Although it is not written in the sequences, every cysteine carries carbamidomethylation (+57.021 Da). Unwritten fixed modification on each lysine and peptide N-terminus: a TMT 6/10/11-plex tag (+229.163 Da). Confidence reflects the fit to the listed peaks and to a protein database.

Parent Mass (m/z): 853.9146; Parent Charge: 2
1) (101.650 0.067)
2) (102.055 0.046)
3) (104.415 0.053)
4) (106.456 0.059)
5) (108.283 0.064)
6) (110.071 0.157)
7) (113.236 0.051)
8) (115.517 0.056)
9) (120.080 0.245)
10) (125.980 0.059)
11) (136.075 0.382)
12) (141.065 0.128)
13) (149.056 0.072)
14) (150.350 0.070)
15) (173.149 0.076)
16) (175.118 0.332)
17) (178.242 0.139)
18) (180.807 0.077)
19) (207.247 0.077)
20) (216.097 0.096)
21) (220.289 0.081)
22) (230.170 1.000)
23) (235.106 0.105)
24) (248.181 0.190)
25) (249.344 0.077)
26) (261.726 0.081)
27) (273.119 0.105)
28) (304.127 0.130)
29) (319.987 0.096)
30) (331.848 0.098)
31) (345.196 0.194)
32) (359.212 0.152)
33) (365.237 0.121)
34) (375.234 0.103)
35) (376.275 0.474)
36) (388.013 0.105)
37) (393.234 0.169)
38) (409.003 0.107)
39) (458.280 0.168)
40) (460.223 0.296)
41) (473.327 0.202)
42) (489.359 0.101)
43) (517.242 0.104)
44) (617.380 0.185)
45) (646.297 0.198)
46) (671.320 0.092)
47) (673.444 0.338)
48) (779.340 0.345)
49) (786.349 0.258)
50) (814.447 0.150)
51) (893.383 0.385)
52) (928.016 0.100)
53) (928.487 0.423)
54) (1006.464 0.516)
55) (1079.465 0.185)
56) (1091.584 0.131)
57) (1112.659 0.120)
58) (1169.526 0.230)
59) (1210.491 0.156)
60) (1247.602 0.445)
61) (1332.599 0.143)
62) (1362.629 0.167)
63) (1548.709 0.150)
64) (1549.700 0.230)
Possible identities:
1) DDGFDNLYYVTR [99%]
Molecular formula: C74[13C]4H112N17[15N]O25; Calculated mass: 1705.8151 Da; Backbone bonds with an ion: 9 of 11; Protein: CST complex subunit STN1 (STN1, A0ABI7VZ08); Position in protein: 287-298; Taxon: Felis catus; Observed mass: 1705.815 Da
Ions assigned: [(175.12, "y_1"), (375.23, "y_3"), (814.45, "y_6"), (928.49, "y_7"), (1247.60, "y_10"), (1362.63, "y_11"), (345.20, "b_1"), (460.22, "b_2"), (517.24, "b_3"), (779.34, "b_5"), (893.38, "b_6"), (1006.46, "b_7"), (1169.53, "b_8"), (1332.60, "b_9"), (646.30, "b_4-H2O"), (120.08, "Imm-F"), (136.08, "Imm-Y"), (230.17, "tag ion")]

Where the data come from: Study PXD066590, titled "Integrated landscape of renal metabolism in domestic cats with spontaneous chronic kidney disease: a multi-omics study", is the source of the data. Species: Felis catus. Experimental condition: material: kidney cortex. The proteins underwent trypsin digestion. The peptides were measured on Orbitrap Fusion Lumos.